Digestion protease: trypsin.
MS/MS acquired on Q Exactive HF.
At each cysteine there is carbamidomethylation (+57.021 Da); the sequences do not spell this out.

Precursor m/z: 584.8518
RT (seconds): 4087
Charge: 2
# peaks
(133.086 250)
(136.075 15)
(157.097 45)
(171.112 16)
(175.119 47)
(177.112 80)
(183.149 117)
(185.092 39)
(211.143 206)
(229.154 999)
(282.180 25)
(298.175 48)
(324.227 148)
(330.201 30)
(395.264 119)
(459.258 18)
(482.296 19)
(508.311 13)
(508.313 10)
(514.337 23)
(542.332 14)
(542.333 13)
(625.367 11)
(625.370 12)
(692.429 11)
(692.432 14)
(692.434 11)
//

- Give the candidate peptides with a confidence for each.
  * SPIPLLAFTPL [high, 99%]

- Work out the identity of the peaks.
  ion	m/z
a2	157.097
b2	185.092
y2-H2O	211.143
y2	229.154
b3	298.175
IPL internal	324.227
y3	330.201
PLLA internal	395.264
y4-H2O	459.258
b5	508.313
PLLAF internal	542.332
b7	692.434